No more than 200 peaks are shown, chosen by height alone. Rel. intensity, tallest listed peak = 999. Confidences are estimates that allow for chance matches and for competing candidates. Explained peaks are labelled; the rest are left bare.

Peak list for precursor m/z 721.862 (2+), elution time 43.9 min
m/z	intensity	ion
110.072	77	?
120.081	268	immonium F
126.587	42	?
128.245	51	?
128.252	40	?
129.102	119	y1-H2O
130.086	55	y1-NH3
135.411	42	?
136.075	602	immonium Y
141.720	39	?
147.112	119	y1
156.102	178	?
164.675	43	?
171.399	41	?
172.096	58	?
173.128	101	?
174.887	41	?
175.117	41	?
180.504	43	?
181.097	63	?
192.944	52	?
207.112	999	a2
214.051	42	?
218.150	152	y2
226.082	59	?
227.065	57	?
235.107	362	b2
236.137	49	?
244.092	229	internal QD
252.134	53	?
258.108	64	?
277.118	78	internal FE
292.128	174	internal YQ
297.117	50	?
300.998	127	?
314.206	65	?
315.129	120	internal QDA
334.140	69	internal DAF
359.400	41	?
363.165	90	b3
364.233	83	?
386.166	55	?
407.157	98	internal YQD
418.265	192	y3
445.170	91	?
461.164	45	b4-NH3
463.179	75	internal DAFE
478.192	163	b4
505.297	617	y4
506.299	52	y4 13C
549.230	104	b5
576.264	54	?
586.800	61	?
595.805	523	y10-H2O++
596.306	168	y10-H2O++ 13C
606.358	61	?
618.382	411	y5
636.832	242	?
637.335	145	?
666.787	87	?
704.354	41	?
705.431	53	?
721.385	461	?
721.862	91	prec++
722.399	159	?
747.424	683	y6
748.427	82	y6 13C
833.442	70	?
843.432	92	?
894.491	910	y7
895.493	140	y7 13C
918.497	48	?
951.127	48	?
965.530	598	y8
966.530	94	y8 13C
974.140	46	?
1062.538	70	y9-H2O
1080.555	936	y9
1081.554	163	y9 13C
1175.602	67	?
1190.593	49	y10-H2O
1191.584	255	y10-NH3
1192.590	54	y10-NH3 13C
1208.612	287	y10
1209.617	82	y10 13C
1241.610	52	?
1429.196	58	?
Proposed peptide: AYQDAFEISK[Lactyl]AK, probability 0.90
Molecular formula: C65H99N15O22; Explained intensity: 74%; Cleavages seen: 10 of 11; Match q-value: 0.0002

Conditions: The specimen is from Frankliniella sp. BIOUG14947-G11. Experimental condition: material: whole insect; extract: anti-lactyllysine immunoaffinity enrichment. The digest was prepared with trypsin. Spectra from Q Exactive HF, fragmentation method HCD.